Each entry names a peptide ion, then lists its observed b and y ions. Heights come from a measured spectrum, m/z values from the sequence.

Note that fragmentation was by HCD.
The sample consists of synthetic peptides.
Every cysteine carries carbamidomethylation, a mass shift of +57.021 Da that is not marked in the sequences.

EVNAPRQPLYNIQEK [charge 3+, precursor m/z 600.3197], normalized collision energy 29
147.113   50 (y1)
229.118   80 (b2)
276.155   60 (y2)
343.161   50 (b3)
397.706   20 (y6^2)
398.209   20 (b7^2)
404.214   70 (y3)
414.198   20 (b4)
502.774   70 (y8^2)
503.277   30 (b9^2)
517.298   70 (y4)
631.341   150 (y5)
644.854   30 (y10^2)
693.380   1000 (y11^2)
728.899   220 (y12^2)
785.920   790 (y13^2)
794.404   380 (y6)
795.411   150 (b7)
835.455   30 (y14^2)
907.488   40 (y7)
1004.541   60 (y8)
1005.548   30 (b9)

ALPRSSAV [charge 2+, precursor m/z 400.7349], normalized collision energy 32
118.086   100 (y1)
185.128   80 (b2)
189.123   20 (y2)
308.674   50 (y6^2)
519.289   20 (y5)
612.346   30 (b6)
616.341   1000 (y6)
683.383   50 (b7)

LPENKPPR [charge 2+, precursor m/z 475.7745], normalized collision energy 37
175.119   130 (y1)
211.144   70 (b2)
272.172   80 (y2)
306.185   80 (y5^2)
340.187   20 (b3)
369.224   690 (y3)
370.706   100 (y6^2)
419.233   1000 (y7^2)
497.319   190 (y4)
582.325   10 (b5)
611.362   590 (y5)
740.405   570 (y6)
837.458   230 (y7)

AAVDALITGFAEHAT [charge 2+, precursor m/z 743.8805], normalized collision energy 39
120.066   10 (y1)
143.081   590 (b2)
191.103   20 (y2)
242.150   190 (b3)
328.162   1000 (y3)
357.177   600 (b4)
428.214   340 (b5)
457.204   200 (y4)
528.241   200 (y5)
541.298   120 (b6)
675.310   70 (y6)
732.331   180 (y7)
833.379   260 (y8)
946.463   150 (y9)
1059.547   50 (y10)
1130.584   30 (y11)
1245.611   40 (y12)

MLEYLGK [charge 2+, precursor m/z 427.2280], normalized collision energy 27
147.113   50 (y1)
204.134   290 (y2)
245.132   230 (b2)
317.218   230 (y3)
361.708   40 (y6^2)
374.174   50 (b3)
480.282   270 (y4)
609.324   1000 (y5)
722.408   780 (y6)

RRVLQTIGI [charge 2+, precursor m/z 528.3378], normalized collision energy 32
189.123   590 (y2)
263.185   30 (b4^2)
302.207   110 (y3)
313.210   170 (b2)
327.214   270 (b5^2)
377.738   1000 (b6^2)
403.255   70 (y4)
412.278   280 (b3)
434.280   690 (b7^2)
450.287   50 (y8^2)
462.791   690 (b8^2)
525.362   100 (b4)
531.314   20 (y5)
653.421   50 (b5)
754.468   40 (b6)
867.552   40 (b7)
899.567   40 (y8)
924.574   40 (b8)

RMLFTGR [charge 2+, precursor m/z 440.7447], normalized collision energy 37
175.119   971 (y1)
232.140   171 (y2)
288.149   157 (b2)
333.188   200 (y3)
401.233   586 (b3)
480.257   457 (y4)
548.301   529 (b4)
593.341   943 (y5)
649.349   171 (b5)
706.370   243 (b6)
724.381   1000 (y6)

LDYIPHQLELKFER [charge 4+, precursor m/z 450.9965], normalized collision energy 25
175.119   10 (y1)
229.118   80 (b2)
290.166   10 (y4^2)
346.708   60 (y5^2)
392.182   40 (b3)
400.556   20 (y9^3)
432.907   370 (y10^3)
450.919   20 (b11^3)
451.230   60 (y3)
470.602   60 (y11^3)
524.956   70 (y12^3)
531.801   30 (y8^2)
563.298   210 (y13^3)
579.325   20 (y4)
600.330   120 (y9^2)
648.857   1000 (y10^2)
692.409   20 (y5)
705.399   80 (y11^2)
821.452   20 (y6)
934.536   20 (y7)
1062.594   40 (y8)

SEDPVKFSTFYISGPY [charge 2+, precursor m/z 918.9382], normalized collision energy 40
182.081   30 (y1)
217.082   40 (b2)
279.134   1000 (y2)
332.109   90 (b3)
336.155   180 (y3)
423.187   30 (y4)
429.162   70 (b4)
528.230   50 (b5)
656.325   10 (b6)
803.393   30 (b7)
991.473   10 (b9)
1138.542   20 (b10)